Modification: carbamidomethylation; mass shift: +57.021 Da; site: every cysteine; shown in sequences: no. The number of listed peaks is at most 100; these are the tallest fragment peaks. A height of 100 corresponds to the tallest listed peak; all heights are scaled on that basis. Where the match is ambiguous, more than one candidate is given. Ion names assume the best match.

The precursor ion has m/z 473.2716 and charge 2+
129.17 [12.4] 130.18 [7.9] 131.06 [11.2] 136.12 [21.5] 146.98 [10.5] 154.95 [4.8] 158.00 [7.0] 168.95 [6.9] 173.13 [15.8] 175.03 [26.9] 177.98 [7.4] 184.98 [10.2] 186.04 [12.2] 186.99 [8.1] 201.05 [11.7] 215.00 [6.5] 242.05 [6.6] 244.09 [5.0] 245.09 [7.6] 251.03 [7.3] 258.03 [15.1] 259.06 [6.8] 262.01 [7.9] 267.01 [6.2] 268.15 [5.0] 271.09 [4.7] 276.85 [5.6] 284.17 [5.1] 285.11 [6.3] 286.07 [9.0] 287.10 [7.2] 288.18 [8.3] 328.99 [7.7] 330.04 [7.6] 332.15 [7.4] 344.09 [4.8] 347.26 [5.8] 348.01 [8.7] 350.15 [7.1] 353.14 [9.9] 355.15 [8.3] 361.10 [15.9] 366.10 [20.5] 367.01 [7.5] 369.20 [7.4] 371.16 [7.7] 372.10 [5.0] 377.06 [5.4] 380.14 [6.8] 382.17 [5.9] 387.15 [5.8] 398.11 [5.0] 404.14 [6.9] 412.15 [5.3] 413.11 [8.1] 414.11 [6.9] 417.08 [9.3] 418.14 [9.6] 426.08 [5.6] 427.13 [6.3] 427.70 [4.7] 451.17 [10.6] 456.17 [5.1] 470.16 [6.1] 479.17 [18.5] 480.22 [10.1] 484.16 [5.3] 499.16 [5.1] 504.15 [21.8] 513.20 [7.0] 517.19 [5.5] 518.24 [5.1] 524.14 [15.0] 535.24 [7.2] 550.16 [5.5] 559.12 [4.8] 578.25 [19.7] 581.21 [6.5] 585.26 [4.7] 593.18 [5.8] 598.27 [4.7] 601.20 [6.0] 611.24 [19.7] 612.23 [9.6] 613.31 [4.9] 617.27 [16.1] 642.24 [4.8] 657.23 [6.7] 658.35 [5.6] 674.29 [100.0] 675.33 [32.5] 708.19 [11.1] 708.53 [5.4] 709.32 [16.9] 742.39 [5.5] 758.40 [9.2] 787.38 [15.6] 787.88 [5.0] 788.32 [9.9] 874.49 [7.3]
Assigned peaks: y6+ 674.29, y6+ isotope 675.33, y1+ 175.03, y4+ 504.15, y5+ 617.27, y7+ 787.38, a2+ 131.06, y3+ 417.08, y2-H2O+ 286.07, y8+ 874.49, y1-NH3+ 158.00, y6-NH3+ 657.23, a3+ 244.09, b7+ 642.24
Peptide: ASLGLSLER - 99%
Elemental formula: C40H72N12O14
Theoretical neutral mass: 944.5291 Da
Precursor mass error: -0.5 ppm
Backbone bonds with an ion: 8 of 8
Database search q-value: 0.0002
Protein match: Uncharacterized AAA domain-containing protein ycf46 (Tery_4713, Q10VP8)
Observed mass: 944.529 Da

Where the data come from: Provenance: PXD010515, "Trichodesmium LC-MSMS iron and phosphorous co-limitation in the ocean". The sample under study is from Trichodesmium erythraeum IMS101. The sample was digested using trypsin. Source instrument: Orbitrap Fusion. MS2 resolution: low (0.5 m/z tolerance).